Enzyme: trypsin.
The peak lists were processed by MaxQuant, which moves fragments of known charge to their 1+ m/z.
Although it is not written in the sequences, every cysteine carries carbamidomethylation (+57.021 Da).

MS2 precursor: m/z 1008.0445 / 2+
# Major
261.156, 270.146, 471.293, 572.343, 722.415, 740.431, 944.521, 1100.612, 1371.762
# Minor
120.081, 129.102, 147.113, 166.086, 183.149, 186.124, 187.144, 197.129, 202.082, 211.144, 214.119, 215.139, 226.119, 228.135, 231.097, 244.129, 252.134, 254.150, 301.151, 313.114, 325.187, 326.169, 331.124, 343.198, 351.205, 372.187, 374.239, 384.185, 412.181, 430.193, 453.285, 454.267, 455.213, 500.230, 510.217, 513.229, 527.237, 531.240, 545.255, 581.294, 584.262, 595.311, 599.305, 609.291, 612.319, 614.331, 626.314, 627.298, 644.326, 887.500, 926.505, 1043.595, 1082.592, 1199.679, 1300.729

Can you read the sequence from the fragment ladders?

The precursor appears at m/z 1008.0445 with charge 2+; its neutral mass is 2014.074 Da.

y-ion ladder, read starting at the C-terminus, from H2O plus a proton (19.018):
y1 147.113: +128.095 = K
y2 261.156: +114.043 = N
y3 374.239: +113.083 = L/I
y4 471.293: +97.054 = P
y5 572.343: +101.050 = T
y7 740.431: +168.088 = a gap that could be A + P
y8 887.500: +147.069 = F
y9 944.521: +57.021 = G
y10 1043.595: +99.074 = V
y11 1100.612: +57.017 = G
y12 1199.679: +99.067 = V
y13 1300.729: +101.050 = T
y14 1371.762: +71.033 = A
What remains between the final y ion and the whole peptide (MH+)? 643.32 = an unresolved gap

Reading the b ions from the N-terminus, with a proton (1.007) as the start:
b2 215.139: +214.132 = a gap that could be L/I + T
b? 545.255: +330.116 = an unresolved gap
b? 644.326: +99.071 = V

The steps fix [gap 214.132][gap 330.116]VATVGVGF[gap 168.088]TPLNK, where a mass stands for residues that they leave open. L stands for leucine or isoleucine, which have the same mass.

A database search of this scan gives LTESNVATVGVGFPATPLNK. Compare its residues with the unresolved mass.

LT accounts for the 214.132 gap (calc. 214.132).
ESN accounts for the 330.116 gap (calc. 330.118).
PA accounts for the 168.088 gap (calc. 168.090).
The peptide's calculated mass is 2014.074 Da.

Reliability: confident, 99%
Assigned peaks: 120.081 -> immonium F; 129.102 -> y(1)-H2O; 147.113 -> y(1); 183.149 -> internal PL-CO; 186.124 -> internal NV-CO; 187.144 -> a(2); 197.129 -> b(2)-H2O; 202.082 -> internal SN; 211.144 -> internal PL; 214.119 -> internal NV; 215.139 -> b(2); 228.135 -> internal LN; 231.097 -> internal TE; 244.129 -> y(2)-NH3; 252.134 -> internal PAT-H2O; 261.156 -> y(2); 270.146 -> internal PAT; 301.151 -> internal SNV; 313.114 -> internal ESN-H2O; 325.187 -> internal PLN; 326.169 -> b(3)-H2O; 331.124 -> internal ESN; 372.187 -> internal SNVA; 374.239 -> y(3); 430.193 -> internal ESNV; 453.285 -> y(4)-H2O; 454.267 -> y(4)-NH3; 471.293 -> y(4); 545.255 -> b(5); 572.343 -> y(5); 626.314 -> b(6)-H2O; 627.298 -> b(6)-NH3; 644.326 -> b(6); 722.415 -> y(7)-H2O; 740.431 -> y(7); 887.500 -> y(8); 926.505 -> y(9)-H2O; 944.521 -> y(9); 1043.595 -> y(10); 1082.592 -> y(11)-H2O; 1100.612 -> y(11); 1199.679 -> y(12); 1300.729 -> y(13); 1371.762 -> y(14)